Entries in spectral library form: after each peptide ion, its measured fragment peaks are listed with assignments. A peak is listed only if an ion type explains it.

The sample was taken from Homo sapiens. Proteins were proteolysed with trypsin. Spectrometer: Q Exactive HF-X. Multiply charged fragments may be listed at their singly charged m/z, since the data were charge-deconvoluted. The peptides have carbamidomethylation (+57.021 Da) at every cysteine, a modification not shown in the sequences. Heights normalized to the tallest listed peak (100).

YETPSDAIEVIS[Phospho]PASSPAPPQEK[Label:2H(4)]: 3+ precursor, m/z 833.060
265.1184 31 a2
293.1137 38 b2
371.1548 13 int. PSDA
394.1616 13 b3
429.1965 19 int. DAIE
484.2415 11 int. PSDAI
505.2926 12 y4
602.3459 100 y5
613.2806 15 int. PSDAIE
770.4371 55 y7
857.4708 24 y8
877.3944 11 b8
944.5000 35 y9
988.4308 9 b9-H2O
1006.4355 9 b9
1015.5410 10 y10
1105.5033 14 b10
1112.5922 28 y11
1181.6053 9 y12-H3PO4
1279.6003 6 y12
1294.6954 37 y13-H3PO4
1393.7642 11 y14-H3PO4
1522.7949 12 y15-H3PO4
2006.0476 14 y20-H3PO4
Assignment confidence: confident, 99%